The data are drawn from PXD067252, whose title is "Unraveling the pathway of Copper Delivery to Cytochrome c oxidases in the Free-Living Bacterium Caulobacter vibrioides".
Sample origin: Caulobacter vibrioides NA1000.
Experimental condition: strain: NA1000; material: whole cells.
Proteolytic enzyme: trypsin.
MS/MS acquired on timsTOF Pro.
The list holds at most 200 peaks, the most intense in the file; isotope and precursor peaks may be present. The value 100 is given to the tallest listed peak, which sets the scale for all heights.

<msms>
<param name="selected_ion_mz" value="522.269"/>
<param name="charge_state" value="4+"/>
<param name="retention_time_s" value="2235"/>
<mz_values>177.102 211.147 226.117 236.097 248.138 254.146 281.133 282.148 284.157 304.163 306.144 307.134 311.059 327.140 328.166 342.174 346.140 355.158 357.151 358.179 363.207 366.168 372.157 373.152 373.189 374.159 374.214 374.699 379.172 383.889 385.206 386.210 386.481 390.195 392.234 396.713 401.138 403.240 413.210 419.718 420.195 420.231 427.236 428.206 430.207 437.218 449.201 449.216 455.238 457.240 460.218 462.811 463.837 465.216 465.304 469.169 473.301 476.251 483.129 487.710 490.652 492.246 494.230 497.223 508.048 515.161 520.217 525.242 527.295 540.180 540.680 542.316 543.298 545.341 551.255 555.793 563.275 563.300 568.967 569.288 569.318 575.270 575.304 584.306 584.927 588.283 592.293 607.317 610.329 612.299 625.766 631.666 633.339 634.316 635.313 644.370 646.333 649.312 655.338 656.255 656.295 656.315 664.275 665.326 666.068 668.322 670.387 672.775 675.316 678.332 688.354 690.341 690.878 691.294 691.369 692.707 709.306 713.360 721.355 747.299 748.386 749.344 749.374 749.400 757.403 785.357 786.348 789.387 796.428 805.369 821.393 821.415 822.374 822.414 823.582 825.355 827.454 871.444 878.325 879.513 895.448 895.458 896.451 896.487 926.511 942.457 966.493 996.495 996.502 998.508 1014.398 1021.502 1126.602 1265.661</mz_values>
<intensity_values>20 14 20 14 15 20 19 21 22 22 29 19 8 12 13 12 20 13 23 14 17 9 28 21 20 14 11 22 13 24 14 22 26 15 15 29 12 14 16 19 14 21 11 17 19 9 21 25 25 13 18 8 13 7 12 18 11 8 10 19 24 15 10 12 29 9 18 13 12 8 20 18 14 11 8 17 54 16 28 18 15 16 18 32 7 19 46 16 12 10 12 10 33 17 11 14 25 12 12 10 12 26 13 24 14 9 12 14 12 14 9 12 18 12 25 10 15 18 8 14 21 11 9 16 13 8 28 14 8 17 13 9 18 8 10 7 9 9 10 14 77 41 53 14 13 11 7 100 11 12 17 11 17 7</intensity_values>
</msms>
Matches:
#1 STIM[Oxidation]PQFVGLTFGVHNGHK (0.90)
Mods: oxidation on M4 | Formula: C94H144N26O26S | Theoretical neutral mass: 2085.0466 Da | Share of listed intensity explained: 20% | Protein match: Small ribosomal subunit protein uS19 (rpsS, B8H4D8) | Neutral mass: 2085.047 Da | Order taken from the database: S1-M4, P5-F7, V8-L10, N16-K19
Explained peaks: b3-H2O 284.157, TFG internal 306.144, IM[Oxidation]P internal 358.179, M[Oxidation]PQ internal 373.152, PQF internal 373.189, y7++ 374.699, b4-CH4SO 385.206, b4 449.201, y4 455.238, y5-NH3 575.270, y11-NH3++ 575.304, y5 592.293, y12++ 633.339, b6-H2O 656.315, y6 691.369, y7 748.386, b7 821.393, y8 895.458, y9 996.495, y12 1265.661